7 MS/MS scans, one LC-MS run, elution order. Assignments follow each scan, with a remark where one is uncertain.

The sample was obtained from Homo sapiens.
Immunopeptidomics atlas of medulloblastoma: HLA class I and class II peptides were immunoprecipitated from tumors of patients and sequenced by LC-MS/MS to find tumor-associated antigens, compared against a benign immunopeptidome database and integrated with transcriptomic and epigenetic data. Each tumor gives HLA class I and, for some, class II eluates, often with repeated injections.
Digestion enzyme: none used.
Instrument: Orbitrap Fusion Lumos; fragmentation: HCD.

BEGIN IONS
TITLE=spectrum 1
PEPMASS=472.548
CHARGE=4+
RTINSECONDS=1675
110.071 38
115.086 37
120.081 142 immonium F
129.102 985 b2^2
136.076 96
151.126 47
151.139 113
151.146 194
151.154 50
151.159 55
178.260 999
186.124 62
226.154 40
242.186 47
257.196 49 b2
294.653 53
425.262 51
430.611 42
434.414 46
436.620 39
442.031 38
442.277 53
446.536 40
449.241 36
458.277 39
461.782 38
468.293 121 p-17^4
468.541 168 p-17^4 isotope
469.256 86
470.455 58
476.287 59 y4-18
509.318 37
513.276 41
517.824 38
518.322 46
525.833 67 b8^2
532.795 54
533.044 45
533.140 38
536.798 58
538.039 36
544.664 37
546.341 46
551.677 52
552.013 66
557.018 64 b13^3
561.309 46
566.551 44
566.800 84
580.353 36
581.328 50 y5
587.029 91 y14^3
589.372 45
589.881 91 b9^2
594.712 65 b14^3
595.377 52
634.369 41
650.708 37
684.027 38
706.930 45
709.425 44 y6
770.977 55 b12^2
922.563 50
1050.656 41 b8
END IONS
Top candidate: KKKKRFSFKKSFKLS - 99%
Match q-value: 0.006
Measured neutral mass: 1886.163 Da

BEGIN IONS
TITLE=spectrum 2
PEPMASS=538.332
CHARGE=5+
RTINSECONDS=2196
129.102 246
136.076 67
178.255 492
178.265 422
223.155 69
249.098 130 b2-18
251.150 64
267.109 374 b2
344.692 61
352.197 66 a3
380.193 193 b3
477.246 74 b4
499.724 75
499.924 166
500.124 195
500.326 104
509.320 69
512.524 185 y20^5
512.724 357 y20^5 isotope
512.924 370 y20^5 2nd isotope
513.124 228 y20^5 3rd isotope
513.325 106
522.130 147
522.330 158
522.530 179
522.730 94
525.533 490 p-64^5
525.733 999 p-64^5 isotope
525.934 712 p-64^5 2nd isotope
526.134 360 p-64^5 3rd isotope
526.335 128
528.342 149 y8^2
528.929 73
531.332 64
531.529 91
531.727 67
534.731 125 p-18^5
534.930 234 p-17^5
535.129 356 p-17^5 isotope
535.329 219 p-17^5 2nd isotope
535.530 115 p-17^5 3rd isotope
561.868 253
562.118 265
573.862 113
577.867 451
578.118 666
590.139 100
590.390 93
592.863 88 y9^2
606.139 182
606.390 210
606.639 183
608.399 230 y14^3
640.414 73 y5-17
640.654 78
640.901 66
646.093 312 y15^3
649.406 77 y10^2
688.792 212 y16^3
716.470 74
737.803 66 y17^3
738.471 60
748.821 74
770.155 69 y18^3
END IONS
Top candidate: [Acetyl]-SHLPM[Oxidation]KLLRKKIEKRNLKLRQ - 90%
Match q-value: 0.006
Measured neutral mass: 2686.624 Da

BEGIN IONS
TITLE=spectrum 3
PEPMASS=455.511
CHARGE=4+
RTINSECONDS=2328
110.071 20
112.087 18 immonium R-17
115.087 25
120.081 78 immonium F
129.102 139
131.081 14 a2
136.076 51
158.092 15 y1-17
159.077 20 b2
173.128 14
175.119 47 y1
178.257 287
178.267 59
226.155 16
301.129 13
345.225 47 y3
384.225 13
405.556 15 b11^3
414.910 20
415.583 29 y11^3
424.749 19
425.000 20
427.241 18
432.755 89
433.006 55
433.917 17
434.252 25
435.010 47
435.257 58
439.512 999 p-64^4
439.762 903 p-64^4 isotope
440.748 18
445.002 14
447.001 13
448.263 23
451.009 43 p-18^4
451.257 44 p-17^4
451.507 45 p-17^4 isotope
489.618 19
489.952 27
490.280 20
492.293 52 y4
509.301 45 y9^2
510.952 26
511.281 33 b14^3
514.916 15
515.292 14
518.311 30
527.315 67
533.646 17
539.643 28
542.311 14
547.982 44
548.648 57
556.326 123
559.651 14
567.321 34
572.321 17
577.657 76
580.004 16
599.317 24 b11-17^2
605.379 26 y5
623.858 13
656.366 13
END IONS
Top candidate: ASLRM[Oxidation]ARANARLFGIR - 90%
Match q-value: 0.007
Measured neutral mass: 1818.015 Da

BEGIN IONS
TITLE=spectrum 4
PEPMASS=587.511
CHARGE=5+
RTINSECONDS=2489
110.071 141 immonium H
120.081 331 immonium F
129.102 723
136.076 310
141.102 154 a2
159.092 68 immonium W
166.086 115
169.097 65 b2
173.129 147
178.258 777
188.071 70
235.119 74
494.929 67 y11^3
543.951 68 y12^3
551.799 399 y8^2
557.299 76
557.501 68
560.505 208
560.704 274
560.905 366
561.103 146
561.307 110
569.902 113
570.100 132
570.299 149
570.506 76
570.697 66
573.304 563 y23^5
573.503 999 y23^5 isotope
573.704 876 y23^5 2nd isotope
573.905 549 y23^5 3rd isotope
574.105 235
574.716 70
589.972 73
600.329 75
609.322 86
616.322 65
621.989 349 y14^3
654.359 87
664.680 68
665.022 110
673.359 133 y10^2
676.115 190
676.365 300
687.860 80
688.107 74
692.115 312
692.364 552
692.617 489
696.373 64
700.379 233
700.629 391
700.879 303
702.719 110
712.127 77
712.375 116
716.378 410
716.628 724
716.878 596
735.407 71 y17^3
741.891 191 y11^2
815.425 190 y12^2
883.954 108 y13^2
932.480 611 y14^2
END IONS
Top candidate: APSRNGM[Oxidation]VLKPHFHKDWQRRVATW - 90%
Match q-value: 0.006
Measured neutral mass: 2932.519 Da

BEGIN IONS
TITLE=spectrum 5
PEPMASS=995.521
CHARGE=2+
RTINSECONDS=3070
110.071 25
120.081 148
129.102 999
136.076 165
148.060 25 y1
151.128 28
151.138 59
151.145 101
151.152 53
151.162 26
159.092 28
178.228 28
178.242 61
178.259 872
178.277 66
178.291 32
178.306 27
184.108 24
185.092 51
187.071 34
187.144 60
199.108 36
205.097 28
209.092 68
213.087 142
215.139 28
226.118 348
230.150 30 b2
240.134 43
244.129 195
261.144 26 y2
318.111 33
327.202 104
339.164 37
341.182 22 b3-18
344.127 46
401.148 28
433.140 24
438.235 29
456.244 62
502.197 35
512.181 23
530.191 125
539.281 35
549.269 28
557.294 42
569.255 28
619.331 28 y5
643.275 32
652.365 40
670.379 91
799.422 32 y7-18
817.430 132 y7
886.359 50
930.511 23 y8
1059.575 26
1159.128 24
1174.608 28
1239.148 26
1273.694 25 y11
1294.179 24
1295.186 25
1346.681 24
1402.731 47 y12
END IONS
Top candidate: KTETQEKNTLPTKETIE - 90%
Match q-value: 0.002
Measured neutral mass: 1989.027 Da

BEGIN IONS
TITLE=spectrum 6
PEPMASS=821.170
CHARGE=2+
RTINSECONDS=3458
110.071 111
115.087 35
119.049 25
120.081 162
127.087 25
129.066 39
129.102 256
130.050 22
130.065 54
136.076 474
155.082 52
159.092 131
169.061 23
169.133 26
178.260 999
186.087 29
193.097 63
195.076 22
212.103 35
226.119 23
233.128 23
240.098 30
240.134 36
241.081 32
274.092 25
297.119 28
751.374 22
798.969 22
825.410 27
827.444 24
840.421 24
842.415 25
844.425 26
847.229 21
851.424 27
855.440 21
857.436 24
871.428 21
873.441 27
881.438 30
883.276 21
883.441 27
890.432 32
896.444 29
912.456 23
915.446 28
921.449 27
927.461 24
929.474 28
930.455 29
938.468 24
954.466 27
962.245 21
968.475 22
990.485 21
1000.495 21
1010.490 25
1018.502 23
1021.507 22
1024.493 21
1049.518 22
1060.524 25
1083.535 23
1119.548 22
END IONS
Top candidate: unknown
Measured neutral mass: 1640.325 Da

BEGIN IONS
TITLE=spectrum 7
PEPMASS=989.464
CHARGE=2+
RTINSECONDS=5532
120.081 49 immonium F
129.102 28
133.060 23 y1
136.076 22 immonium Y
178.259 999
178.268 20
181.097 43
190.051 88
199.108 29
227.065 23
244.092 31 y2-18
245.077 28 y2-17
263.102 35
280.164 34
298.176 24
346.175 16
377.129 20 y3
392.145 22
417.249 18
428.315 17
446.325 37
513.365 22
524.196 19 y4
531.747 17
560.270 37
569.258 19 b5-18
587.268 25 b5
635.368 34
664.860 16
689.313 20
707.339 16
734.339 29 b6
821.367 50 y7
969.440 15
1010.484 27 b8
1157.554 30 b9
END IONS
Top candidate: DVDKEFYLFPTVFDEN - 90%
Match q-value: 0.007
Measured neutral mass: 1976.913 Da